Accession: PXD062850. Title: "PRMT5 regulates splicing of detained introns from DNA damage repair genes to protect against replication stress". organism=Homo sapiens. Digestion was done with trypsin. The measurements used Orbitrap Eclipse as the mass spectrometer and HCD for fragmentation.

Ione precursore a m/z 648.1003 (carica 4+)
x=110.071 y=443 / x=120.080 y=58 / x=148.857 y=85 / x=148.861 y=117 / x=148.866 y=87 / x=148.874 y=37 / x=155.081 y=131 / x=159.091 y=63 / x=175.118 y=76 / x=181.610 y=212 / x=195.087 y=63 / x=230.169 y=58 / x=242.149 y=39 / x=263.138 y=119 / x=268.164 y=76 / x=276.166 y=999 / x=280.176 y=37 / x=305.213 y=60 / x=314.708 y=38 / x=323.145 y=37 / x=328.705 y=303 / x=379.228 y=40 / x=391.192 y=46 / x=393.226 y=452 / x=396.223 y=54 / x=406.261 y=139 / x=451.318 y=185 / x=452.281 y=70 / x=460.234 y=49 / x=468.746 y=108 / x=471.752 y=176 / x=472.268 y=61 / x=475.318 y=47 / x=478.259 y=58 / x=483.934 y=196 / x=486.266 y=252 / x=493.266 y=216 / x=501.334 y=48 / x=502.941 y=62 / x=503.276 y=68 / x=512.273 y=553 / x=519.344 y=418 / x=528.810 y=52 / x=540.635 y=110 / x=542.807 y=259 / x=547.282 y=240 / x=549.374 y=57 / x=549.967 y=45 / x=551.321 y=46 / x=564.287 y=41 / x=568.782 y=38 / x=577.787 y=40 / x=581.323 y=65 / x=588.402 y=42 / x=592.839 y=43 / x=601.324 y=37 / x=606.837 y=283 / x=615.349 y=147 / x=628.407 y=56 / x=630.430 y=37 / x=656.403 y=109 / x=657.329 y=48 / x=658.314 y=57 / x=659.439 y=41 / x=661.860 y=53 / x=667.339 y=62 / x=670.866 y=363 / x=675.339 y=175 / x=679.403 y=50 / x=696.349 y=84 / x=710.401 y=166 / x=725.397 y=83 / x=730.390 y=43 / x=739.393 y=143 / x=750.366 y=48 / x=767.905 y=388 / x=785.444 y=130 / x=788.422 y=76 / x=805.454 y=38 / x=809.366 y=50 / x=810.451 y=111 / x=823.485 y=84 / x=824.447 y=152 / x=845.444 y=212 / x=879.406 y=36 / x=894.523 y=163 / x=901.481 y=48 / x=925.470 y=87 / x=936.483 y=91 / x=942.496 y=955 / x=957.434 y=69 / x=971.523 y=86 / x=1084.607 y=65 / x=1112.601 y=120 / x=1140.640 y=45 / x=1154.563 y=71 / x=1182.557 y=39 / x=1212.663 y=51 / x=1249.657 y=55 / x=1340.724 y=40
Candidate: (+304.21)-TLHEWLQQHGIPGLQGVDTR [99%]
Mods: a TMTpro tag on the N-terminus
Theoretical neutral mass: 2588.3784 Da
Precursor error: -2.4 ppm
Bonds covered: 18 of 19
Organism: Homo sapiens
Measured neutral mass: 2588.372 Da
Stretches of unproven order: G16-V17
Annotated peaks:
175.118 → y1+
276.166 → y2+
391.192 → y3+
547.282 → y5+
675.339 → y6+
788.422 → y7+
845.444 → y8+
942.496 → y9+
471.752 → y9++
1112.601 → y11+
1249.657 → y12+
406.261 → b1+
519.344 → b2+
656.403 → b3+
328.705 → b3++
785.444 → b4+
393.226 → b4++
971.523 → b5+
486.266 → b5++
1084.607 → b6+
542.807 → b6++
1212.663 → b7+
606.837 → b7++
1340.724 → b8+
670.866 → b8++
739.393 → b9++
493.266 → b9+++
767.905 → b10++
512.273 → b10+++
824.447 → b11++
549.967 → b11+++
901.481 → b13++
601.324 → b13+++
657.329 → y6-H2O+
658.314 → y6-NH3+
925.470 → y9-NH3+
501.334 → b2-H2O+
661.860 → b8-H2O++
730.390 → b9-H2O++
628.407 → a3+
155.081 → int PG
195.087 → int HG
242.149 → int LQ
268.164 → int GIP
323.145 → int QHG
396.223 → int PGLQ
110.071 → H immonium
159.091 → W immonium
305.213 → tag ion